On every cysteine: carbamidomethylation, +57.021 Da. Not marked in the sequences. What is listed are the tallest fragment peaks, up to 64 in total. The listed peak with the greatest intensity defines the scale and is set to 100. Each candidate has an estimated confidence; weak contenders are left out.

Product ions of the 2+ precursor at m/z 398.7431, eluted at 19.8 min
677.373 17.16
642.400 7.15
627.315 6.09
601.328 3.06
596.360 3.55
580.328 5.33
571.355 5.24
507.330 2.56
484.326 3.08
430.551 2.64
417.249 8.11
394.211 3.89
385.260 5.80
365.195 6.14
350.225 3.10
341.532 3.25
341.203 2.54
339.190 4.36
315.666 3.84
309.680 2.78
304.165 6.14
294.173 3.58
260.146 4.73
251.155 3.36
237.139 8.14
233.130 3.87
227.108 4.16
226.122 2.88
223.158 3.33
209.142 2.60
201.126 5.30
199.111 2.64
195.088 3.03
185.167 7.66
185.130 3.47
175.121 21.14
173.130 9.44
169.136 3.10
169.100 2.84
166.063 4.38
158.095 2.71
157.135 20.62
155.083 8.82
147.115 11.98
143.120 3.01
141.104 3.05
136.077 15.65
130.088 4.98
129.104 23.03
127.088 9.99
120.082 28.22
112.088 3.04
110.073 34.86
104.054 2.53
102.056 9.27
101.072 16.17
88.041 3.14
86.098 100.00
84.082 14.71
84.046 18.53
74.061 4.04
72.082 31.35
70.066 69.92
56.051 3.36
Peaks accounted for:
ion	m/z
y1	175.121
y3	385.260
y4	484.326
y5	571.355
y6	642.400
b2	155.083
b3	226.122
y1-NH3	158.095
b5-H2O	394.211
a2	127.088
internal PA-CO	141.104
internal PA	169.100
imm. P	70.066
imm. V	72.082
imm. L/I	86.098
imm. R-NH3	112.088
Top candidate: GPASVPLR [about even, 60%]
Neutral mass: 795.472 Da

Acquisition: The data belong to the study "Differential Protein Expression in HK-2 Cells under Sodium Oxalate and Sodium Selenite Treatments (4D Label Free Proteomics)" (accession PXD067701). Derived from Homo sapiens. Recorded for this sample: strain: HK-2; material: cells; treatment: sodium oxalate. For digestion, trypsin was used. Instrument = Q Exactive; fragmentation = HCD.